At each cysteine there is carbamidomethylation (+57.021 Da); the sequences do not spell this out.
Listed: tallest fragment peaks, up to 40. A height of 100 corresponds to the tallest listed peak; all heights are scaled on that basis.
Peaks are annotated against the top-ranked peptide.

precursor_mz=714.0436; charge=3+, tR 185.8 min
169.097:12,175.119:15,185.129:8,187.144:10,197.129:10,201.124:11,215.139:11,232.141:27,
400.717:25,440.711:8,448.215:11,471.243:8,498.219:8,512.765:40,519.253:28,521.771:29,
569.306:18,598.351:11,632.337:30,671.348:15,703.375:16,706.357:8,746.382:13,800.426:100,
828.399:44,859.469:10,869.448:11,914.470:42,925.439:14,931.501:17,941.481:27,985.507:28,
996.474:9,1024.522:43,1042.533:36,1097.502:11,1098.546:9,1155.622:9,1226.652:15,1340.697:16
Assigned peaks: 175.119 -> y1 +R; 232.141 -> y2 +G; 448.215 -> y4 +TD; 519.253 -> y5 +A; 632.337 -> y6 +L; 703.375 -> y7 +A; 800.426 -> y8 +P; 400.717 -> y8(2+); 914.470 -> y9 +N; 985.507 -> y10 +A; 598.351 -> b5; 828.399 -> b7 +DD; 941.481 -> b8 +I; 471.243 -> b8(2+); 1042.533 -> b9 +T; 521.771 -> b9(2+); 1155.622 -> b10 +L; 1226.652 -> b11 +A; 1340.697 -> b12 +N; 1024.522 -> b9-H2O; 512.765 -> b9-H2O(2+); 569.306 -> b10-H2O(2+); 746.382 -> b14-NH3(2+); 169.097 -> int. PA; 185.129 -> int. AL; 187.144 -> int. IT-CO; 197.129 -> int. IT-H2O; 215.139 -> int. IT
Candidates: {"RAWALDDITLANPALATDGR": "99%"}
Mass error: +0.8 ppm
Bonds covered: 13 of 19
Order not fixed by the main ion series: R1-L5, T17-D18

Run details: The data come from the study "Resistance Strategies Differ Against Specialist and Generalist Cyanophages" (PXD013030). Sample details: organism: Synechococcus; treatment: cyanophage infection. The peptides result from digestion with trypsin. MS instrument: Q Exactive | fragmentation: HCD.